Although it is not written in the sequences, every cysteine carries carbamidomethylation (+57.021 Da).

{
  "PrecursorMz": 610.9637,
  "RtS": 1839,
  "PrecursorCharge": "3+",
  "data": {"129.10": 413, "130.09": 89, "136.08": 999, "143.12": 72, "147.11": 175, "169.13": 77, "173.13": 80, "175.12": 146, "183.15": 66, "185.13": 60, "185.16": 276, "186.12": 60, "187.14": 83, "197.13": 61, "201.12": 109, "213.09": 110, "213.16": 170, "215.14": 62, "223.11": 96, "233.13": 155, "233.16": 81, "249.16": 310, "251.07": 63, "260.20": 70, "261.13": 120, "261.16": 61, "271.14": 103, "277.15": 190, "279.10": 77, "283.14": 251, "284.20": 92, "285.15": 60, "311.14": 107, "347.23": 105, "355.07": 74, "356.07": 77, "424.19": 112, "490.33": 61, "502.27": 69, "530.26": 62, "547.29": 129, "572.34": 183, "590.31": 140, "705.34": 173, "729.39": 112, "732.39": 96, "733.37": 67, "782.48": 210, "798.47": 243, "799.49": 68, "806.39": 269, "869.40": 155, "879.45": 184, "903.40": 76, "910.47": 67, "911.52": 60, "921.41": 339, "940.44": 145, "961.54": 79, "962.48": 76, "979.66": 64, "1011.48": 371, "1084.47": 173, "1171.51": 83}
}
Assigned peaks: 147.11: y1 | 260.20: y2 | 347.23: y3 | 590.31: y5 | 705.34: y6 | 806.39: y7 | 921.41: y8 | 1084.47: y9 | 1171.51: y10 | 277.15: b2 | 547.29: b5 | 910.47: b8 | 129.10: y1-H2O | 130.09: y1-NH3 | 903.40: y8-H2O | 530.26: b5-NH3 | 729.39: b7-H2O | 249.16: a2 | 271.14: int. VGN | 285.15: int. GNL | 136.08: immonium Y
Proposed peptide: IYVGNLSYDTDNESLK - 99%
Monoisotopic mass: 1829.8683 Da | Matched intensity: 46% | Bond coverage: 11 of 15 | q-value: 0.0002 | Stretches of unproven order: I1-Y2, V3-N5, N12-E13

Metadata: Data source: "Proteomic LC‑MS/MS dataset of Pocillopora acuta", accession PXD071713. The biological material was derived from Pocillopora acuta. Sample details: material: whole larvae (pool of 10); time: planula larva. Proteins were digested with trypsin. Precursors were fragmented using HCD; instrument: Q Exactive HF.